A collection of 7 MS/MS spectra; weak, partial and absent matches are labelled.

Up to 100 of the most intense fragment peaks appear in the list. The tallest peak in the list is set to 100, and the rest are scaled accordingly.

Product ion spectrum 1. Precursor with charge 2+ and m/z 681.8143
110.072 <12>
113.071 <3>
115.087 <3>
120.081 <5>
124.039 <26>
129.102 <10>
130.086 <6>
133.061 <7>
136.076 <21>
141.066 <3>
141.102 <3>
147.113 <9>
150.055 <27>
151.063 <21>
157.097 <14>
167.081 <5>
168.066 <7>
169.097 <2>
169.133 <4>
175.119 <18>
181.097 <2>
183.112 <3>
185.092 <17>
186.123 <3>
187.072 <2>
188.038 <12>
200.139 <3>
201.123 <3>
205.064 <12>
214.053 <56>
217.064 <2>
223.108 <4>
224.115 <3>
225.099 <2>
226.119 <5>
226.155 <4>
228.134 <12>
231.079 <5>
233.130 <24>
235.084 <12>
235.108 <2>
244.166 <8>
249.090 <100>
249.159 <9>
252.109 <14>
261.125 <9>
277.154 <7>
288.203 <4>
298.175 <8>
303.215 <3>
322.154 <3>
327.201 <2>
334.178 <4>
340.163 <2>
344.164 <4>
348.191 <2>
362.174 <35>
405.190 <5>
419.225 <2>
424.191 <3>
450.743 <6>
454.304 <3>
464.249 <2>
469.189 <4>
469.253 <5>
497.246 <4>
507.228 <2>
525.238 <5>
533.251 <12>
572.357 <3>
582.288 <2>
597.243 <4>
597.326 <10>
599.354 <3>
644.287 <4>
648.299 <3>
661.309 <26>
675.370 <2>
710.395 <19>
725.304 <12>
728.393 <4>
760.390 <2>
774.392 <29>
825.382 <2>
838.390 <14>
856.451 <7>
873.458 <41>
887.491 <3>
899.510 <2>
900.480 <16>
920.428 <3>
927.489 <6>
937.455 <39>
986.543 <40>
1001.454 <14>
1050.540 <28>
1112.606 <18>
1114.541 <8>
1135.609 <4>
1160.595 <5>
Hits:
1. TM(ox)IYLQQM(diox)MR | tentative
2. TM(ox)IYLQQMM(diox)R | doubtful
The fragments leave the site open.
Matched peaks for the leading candidate:
136.076,Imm-Y
175.119,y1
185.092,b2-CH4SO
231.079,b2-H2O
249.090,b2
298.175,b3-CH4SO
334.178,a3
344.164,b3-H2O
362.174,b3
424.191,internal-M(ox)IY
469.189,y3
497.246,a4
507.228,b4-H2O
525.238,b4
597.243,y4
725.304,y5
838.390,y6
1001.454,y7
1114.541,y8

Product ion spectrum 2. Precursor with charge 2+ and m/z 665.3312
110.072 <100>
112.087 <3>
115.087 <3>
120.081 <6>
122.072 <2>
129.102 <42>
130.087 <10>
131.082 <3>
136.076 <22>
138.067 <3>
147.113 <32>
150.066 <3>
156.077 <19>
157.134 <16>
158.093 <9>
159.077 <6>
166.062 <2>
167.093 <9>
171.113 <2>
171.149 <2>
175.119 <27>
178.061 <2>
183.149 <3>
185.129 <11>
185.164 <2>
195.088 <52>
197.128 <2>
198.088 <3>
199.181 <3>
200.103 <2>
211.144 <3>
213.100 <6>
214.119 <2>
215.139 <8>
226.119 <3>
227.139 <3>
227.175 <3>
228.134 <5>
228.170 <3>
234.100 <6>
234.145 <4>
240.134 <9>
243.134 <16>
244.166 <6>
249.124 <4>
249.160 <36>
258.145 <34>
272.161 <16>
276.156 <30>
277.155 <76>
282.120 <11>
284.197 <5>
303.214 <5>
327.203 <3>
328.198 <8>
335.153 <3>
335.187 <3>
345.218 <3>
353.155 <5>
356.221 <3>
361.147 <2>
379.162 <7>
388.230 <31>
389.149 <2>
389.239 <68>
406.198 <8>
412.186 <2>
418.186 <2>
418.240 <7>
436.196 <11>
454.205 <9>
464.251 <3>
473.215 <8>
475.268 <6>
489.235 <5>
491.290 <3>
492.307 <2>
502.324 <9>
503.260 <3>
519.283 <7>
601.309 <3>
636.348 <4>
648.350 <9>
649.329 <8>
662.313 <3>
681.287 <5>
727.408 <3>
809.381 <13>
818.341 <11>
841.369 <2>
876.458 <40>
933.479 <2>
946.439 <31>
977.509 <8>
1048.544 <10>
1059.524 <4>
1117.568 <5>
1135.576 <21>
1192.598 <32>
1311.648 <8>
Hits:
1. HGSATPIYDVGGR | confident
Monoisotopic mass: 1328.6473 Da
Matched peaks:
110.072,Imm-H
112.087,Imm-R-NH3
136.076,Imm-Y
158.093,y1-NH3
167.093,a2
175.119,y1
195.088,b2
214.119,internal-VGG
282.120,b3
353.155,b4
388.230,y4
436.196,b5-H2O
454.205,b5
489.235,internal-PIYD
503.260,y5
876.458,y8
977.509,y9
1048.544,y10
1117.568,y11-H2O
1135.576,y11
1192.598,y12

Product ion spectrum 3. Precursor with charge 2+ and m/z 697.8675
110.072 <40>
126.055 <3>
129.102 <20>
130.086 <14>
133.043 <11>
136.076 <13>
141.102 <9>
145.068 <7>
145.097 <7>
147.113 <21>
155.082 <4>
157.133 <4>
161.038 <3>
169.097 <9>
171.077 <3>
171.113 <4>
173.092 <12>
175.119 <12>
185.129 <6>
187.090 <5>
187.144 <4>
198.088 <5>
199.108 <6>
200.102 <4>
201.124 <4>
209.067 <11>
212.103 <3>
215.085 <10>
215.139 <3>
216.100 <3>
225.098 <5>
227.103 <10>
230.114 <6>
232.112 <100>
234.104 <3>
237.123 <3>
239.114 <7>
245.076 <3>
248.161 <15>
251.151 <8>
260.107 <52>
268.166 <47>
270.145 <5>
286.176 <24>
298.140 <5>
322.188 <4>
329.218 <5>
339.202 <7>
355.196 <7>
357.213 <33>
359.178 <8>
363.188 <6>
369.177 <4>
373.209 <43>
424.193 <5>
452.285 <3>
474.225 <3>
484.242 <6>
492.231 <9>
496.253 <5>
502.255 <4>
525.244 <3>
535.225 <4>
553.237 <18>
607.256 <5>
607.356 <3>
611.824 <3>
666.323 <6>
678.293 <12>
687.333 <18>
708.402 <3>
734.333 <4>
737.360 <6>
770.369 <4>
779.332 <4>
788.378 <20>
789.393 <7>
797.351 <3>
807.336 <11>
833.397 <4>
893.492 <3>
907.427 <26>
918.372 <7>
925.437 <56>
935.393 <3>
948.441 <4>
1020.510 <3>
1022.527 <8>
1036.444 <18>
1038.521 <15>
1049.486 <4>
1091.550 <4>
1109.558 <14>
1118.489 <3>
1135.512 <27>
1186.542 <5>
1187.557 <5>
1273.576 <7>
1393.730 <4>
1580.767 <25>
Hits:
1. ATIAIHTGQEPEK | confident
Monoisotopic mass: 1393.7201 Da
From protein: cystathionine gamma-lyase (LOC118272150, A0A2H1VG61)
Residues: 14-26
Matched peaks:
110.072,Imm-H
129.102,y1-H2O
130.086,y1-NH3
145.097,a2
147.113,y1
155.082,b2-H2O
157.133,internal-IA-CO
173.092,b2
185.129,internal-IA
187.144,internal-TI-CO
199.108,internal-EP-CO
215.139,internal-TI
227.103,internal-EP
239.114,internal-HT
251.151,internal-IH
268.166,b3-H2O
286.176,b3
322.188,internal-AIH
329.218,a4
339.202,b4-H2O
355.196,y3-H2O
357.213,b4
373.209,y3
424.193,internal-HTGQ
452.285,b5-H2O
484.242,y4-H2O
502.255,y4
607.356,b6
611.824,y11++
687.333,y6
708.402,b7
770.369,y7-H2O
788.378,y7
893.492,b9
907.427,y8-H2O
925.437,y8
1020.510,y9-H2O
1022.527,b10
1038.521,y9
1091.550,y10-H2O
1109.558,y10

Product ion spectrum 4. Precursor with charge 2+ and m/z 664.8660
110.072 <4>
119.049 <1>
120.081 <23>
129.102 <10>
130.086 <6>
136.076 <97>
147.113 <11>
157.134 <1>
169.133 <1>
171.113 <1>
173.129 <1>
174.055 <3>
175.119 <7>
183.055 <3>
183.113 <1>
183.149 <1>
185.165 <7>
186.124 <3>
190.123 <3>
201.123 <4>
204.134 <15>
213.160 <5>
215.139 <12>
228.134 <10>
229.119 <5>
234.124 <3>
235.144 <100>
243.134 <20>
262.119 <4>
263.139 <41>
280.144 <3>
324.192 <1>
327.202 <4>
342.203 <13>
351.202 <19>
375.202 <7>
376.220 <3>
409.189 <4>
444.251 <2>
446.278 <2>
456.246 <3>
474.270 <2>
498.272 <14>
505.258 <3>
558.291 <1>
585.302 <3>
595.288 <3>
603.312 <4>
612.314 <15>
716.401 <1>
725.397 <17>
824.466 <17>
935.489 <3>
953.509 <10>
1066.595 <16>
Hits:
1. YVLEVLNFFGK | confident
Monoisotopic mass: 1327.7176 Da
Matched peaks:
120.081,Imm-F
129.102,y1-H2O
130.086,y1-NH3
136.076,Imm-Y
147.113,y1
185.165,internal-VL-CO
186.124,y2-H2O
201.123,internal-EV-CO
204.134,y2
213.160,internal-VL
215.139,internal-LE-CO
228.134,internal-LN
229.119,internal-EV
234.124,internal-NF-CO
235.144,a2
243.134,internal-LE
262.119,internal-NF
263.139,b2
324.192,internal-VLE-H2O
327.202,internal-VLN
342.203,internal-VLE
351.202,y3
375.202,internal-LNF
376.220,b3
409.189,internal-NFF
456.246,internal-EVLN
474.270,internal-VLNF
498.272,y4
595.288,y5-NH3
612.314,y5
725.397,y6
824.466,y7
953.509,y8
1066.595,y9

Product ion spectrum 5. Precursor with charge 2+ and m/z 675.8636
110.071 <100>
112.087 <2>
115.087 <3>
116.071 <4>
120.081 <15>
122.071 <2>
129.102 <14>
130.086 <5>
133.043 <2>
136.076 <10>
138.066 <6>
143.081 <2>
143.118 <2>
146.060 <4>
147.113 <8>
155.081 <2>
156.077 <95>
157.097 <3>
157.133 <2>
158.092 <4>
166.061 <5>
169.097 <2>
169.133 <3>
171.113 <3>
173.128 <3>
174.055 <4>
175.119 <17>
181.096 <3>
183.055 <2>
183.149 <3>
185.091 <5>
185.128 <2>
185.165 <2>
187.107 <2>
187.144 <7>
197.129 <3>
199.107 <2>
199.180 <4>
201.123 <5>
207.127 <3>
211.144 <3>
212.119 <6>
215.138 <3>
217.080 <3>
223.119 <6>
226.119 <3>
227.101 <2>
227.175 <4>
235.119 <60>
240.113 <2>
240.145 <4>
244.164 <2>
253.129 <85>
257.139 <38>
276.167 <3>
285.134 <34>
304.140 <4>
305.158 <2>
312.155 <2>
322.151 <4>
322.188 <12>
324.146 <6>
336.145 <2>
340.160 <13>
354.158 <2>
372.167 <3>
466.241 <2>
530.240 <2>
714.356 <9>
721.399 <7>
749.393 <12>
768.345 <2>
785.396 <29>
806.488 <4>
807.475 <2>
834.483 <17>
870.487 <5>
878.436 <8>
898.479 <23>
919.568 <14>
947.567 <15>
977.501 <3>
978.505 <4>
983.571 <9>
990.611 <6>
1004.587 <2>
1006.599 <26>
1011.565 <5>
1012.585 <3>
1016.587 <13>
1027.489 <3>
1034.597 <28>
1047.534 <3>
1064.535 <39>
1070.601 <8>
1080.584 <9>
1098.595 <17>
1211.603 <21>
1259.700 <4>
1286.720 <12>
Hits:
1. M(ox)RPEIAALISPH | confident
Monoisotopic mass: 1349.7126 Da
Matched peaks:
110.071,Imm-H
112.087,Imm-R-NH3
138.066,y1-H2O
156.077,y1
235.119,y2-H2O
240.145,b2-CH4SO
253.129,y2
304.140,b2
322.151,y3-H2O
340.160,y3
466.241,b4-CH4SO
530.240,b4
714.356,b6
721.399,b7-CH4SO
785.396,b7
834.483,b8-CH4SO
870.487,a8
898.479,b8
947.567,b9-CH4SO
983.571,a9
1011.565,b9
1034.597,b10-CH4SO
1070.601,a10
1080.584,b10-H2O
1098.595,b10

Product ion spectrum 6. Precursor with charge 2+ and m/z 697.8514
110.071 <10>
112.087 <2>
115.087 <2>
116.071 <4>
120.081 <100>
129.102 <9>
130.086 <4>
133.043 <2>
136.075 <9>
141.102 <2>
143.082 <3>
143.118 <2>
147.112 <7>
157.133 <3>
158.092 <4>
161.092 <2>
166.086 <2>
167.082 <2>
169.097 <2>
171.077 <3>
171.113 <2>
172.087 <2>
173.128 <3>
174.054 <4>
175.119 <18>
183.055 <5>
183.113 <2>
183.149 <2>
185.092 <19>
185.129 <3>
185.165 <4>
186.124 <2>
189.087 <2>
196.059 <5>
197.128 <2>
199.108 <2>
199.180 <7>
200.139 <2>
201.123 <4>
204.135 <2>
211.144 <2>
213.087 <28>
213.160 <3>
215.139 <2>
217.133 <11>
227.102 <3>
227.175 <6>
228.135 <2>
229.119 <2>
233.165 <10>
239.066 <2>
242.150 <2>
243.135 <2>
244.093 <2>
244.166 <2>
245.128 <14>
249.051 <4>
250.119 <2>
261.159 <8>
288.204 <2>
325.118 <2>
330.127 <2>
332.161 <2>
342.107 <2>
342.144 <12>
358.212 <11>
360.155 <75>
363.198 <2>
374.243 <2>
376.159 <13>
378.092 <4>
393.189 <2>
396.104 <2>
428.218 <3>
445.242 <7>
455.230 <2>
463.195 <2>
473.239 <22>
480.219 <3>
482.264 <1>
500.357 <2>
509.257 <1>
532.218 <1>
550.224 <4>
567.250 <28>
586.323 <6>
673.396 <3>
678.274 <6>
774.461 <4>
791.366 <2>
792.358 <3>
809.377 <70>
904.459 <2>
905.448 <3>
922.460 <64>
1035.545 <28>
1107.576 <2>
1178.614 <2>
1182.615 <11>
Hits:
1. DPFLILESSW(diox)R | fairly confident
Monoisotopic mass: 1393.6878 Da
Matched peaks:
112.087,Imm-R-NH3
120.081,Imm-F
158.092,y1-NH3
175.119,y1
185.092,a2
199.180,internal-LI-CO
213.087,b2
215.139,internal-LE-CO
217.133,internal-PF-CO
227.175,internal-LI
233.165,internal-FL-CO
243.135,internal-LE
245.128,internal-PF
261.159,internal-FL
332.161,a3
342.144,b3-H2O
358.212,internal-PFL
360.155,b3
374.243,internal-FLI
376.159,y2-NH3
393.189,y2
445.242,a4
455.230,b4-H2O
463.195,y3-NH3
473.239,b4
480.219,y3
550.224,y4-NH3
567.250,y4
586.323,b5
791.366,y6-H2O
792.358,y6-NH3
809.377,y6
904.459,y7-H2O
922.460,y7
1035.545,y8
1182.615,y9

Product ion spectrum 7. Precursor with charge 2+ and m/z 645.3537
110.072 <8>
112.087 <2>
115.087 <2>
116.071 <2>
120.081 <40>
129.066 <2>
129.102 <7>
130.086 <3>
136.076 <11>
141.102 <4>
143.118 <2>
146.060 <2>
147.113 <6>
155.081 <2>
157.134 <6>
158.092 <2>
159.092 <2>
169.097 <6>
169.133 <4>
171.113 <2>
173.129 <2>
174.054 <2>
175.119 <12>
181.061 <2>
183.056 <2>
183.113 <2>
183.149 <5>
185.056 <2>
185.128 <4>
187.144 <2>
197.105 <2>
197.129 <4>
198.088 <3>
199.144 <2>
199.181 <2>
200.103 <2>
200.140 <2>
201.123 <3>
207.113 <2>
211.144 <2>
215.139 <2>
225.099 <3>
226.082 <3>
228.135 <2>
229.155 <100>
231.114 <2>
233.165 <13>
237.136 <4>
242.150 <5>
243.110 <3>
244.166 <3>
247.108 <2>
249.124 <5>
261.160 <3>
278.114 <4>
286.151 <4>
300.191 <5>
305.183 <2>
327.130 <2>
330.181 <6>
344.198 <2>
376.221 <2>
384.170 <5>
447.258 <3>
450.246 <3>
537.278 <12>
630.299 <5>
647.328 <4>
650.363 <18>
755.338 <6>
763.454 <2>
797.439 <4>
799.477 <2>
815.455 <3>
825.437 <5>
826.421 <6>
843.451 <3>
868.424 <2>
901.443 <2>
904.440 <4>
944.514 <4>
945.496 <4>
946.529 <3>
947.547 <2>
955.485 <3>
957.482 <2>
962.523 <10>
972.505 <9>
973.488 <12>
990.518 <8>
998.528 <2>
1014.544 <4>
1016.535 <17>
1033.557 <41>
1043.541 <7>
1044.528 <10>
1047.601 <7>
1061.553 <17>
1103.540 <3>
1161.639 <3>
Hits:
1. QNTFRPVFAPL | confident
Monoisotopic mass: 1288.6928 Da
Matched peaks:
112.087,Imm-R-NH3
120.081,Imm-F
141.102,internal-AP-CO
169.097,internal-AP
169.133,internal-PV-CO
197.129,internal-PV
211.144,y2-H2O
225.099,b2-H2O
226.082,b2-NH3
229.155,y2
231.114,internal-TF-H2O
243.110,b2
249.124,internal-TF
300.191,y3
327.130,b3-NH3
344.198,internal-PVF
447.258,y4
630.299,b5-NH3
647.328,b5
799.477,y7
815.455,a7
825.437,b7-H2O
826.421,b7-NH3
843.451,b7
962.523,a8
972.505,b8-H2O
973.488,b8-NH3
990.518,b8
1033.557,a9
1043.541,b9-H2O
1044.528,b9-NH3
1047.601,y9
1061.553,b9
1161.639,y10

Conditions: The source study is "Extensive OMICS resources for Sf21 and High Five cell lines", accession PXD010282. Organisms in this study: Spodoptera frugiperda and Trichoplusia ni. The protease here was trypsin. Note that fragments of known charge are reported as if singly charged.